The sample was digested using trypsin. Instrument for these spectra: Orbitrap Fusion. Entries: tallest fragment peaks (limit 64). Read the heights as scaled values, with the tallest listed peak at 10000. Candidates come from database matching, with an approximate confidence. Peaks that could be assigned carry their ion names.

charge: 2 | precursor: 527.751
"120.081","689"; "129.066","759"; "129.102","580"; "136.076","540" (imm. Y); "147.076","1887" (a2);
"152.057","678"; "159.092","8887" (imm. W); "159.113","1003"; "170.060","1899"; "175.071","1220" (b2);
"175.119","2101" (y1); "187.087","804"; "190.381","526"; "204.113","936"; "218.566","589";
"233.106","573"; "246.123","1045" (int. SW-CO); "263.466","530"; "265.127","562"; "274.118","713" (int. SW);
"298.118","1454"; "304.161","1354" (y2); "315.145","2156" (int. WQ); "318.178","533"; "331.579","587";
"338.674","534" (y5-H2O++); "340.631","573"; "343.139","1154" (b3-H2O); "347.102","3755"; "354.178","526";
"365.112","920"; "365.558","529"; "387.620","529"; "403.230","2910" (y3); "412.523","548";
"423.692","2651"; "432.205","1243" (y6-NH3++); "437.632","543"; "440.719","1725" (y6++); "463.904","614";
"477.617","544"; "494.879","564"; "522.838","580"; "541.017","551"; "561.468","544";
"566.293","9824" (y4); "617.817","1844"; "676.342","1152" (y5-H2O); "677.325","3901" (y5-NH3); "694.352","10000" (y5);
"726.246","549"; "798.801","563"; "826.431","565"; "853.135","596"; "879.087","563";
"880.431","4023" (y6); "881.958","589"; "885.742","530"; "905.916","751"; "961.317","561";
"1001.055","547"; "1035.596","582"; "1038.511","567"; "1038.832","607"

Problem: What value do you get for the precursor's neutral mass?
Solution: Computed: 1053.487 Da. Method: (m/z − 1.00728) × 2.

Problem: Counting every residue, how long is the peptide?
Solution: A total of 8 residues.

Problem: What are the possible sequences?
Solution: SSWQYVER - 99%

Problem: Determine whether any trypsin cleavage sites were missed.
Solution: There are none.

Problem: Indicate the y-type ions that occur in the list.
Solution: y1, y2, y3, y4, y5 and y6.